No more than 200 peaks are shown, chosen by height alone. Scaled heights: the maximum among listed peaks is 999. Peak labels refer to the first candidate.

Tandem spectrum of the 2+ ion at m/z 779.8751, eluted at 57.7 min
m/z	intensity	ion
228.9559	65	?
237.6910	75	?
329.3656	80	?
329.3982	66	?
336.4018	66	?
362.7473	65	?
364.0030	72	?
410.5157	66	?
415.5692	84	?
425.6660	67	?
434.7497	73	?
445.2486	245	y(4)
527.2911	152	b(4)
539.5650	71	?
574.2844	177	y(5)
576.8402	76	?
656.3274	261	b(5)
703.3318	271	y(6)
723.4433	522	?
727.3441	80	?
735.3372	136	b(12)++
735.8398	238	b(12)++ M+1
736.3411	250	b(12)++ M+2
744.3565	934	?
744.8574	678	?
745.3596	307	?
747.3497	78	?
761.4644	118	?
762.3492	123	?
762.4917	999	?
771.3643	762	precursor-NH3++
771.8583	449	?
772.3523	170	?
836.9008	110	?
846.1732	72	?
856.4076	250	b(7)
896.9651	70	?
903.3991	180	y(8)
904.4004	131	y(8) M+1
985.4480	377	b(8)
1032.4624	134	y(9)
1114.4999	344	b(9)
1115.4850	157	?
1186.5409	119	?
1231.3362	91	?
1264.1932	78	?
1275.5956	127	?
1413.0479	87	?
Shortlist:
* RQLEEAEEEAQRA (0.90)
Modifications: none
Calculated monoisotopic mass: 1557.7383 Da
Share of listed intensity explained: 38%
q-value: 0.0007
From protein: Myosin-9 (MYH9, P35579)
Protein's organism: Homo sapiens
Neutral mass: 1557.736 Da
Order taken from the database: R1-E4, A6-E7, A10-R12

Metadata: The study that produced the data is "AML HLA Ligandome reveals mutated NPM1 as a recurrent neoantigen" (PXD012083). The sample under study is from Homo sapiens. Cell lysis, HLA class I capture with W6/32 or HLA-DR capture with L243 on Protein A Sepharose, acetic acid elution, MWCO filtration, C18 StageTip desalting; nanoLC-MS/MS on in-house C18 columns, Orbitrap Elite (patients) or Fusion Lumos (cell lines). Sample conditions: material: peripheral blood mononuclear cells; clinical group: acute myeloid leukemia; extract: HLA-bound peptides (immunoprecipitation). Keep in mind that nobody digested this sample with a protease before measuring it. Dissociation method: CID.